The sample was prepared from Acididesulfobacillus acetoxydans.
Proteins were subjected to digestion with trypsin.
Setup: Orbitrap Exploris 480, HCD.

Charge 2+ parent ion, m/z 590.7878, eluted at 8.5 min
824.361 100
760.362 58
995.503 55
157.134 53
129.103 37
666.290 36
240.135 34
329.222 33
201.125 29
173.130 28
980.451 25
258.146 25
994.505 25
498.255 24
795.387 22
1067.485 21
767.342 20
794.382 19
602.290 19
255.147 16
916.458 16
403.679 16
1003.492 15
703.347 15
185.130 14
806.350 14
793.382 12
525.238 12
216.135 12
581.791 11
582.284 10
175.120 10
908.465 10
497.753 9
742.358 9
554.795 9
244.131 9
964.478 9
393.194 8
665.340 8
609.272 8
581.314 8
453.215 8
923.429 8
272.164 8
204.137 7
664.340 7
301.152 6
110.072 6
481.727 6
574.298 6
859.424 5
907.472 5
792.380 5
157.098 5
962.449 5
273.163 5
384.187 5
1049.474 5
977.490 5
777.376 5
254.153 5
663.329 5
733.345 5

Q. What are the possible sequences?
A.
1) ISGVGTGTDAM[+15.9949]R (confidence 0.99)

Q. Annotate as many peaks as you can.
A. internal GV-CO = 129.103, internal GV = 157.098, a2+ = 173.130, y1+ = 175.120, b2+ = 201.125, b3-H2O+ = 240.135, internal SGV = 244.131, b3+ = 258.146, internal SGVG = 301.152, y3+ = 393.194, y8-H2O++ = 403.679, y9-H2O++ = 453.215, y10-H2O++ = 481.727, y11-H2O++ = 525.238, y6-CH4SO+ = 602.290, y5+ = 609.272, y6+ = 666.290, y8-CH4SO+ = 760.362, y7+ = 767.342, y8-H2O+ = 806.350, y8+ = 824.361, b10+ = 859.424, y10-CH4SO+ = 916.458, y9+ = 923.429, y10-H2O+ = 962.449, y10+ = 980.451, y11-CH4SO+ = 1003.492, y11-H2O+ = 1049.474, y11+ = 1067.485

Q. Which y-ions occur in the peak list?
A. y1, y3, y5, y6, y7, y8, y9, y10 and y11.